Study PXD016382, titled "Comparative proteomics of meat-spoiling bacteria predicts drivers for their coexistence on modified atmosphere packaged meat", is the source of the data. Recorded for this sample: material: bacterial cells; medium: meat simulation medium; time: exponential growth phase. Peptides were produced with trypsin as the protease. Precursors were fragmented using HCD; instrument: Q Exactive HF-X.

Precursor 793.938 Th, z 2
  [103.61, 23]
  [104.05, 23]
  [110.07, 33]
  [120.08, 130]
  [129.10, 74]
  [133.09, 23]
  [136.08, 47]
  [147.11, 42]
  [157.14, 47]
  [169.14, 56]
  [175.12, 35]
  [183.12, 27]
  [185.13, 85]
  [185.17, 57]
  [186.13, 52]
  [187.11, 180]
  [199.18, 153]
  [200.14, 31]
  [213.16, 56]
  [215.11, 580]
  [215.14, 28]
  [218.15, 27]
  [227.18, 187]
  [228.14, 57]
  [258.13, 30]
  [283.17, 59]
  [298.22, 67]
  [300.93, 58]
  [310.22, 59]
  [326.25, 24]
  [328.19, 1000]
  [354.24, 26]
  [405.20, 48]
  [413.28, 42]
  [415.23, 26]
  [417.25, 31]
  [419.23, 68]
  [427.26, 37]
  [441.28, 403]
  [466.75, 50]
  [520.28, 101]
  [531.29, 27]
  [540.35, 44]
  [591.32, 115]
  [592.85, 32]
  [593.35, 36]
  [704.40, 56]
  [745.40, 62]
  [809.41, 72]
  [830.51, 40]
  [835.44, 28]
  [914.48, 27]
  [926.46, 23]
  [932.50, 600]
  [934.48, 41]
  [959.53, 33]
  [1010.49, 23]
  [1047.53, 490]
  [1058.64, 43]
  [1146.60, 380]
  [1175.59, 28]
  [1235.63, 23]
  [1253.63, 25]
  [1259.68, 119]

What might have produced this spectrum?
DVLLVDPMLATGGSAK - confident, 99%

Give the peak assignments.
[(104.05, "immonium M"), (129.10, "y1-H2O"), (147.11, "y1"), (157.14, "internal-LA-CO"), (185.13, "internal-LA"), (185.17, "internal-VL-CO"), (187.11, "a2"), (199.18, "internal-LL-CO"), (200.14, "y2-H2O"), (213.16, "internal-VL"), (215.11, "b2"), (218.15, "y2"), (227.18, "internal-LL"), (326.25, "internal-VLL"), (328.19, "b3"), (413.28, "a4"), (419.23, "y5"), (441.28, "b4"), (466.75, "y10++"), (520.28, "y6"), (540.35, "b5"), (591.32, "y7"), (704.40, "y8"), (835.44, "y9"), (914.48, "y10-H2O"), (932.50, "y10"), (1047.53, "y11"), (1146.60, "y12"), (1259.68, "y13")]

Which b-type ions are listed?
b2, b3, b4 and b5.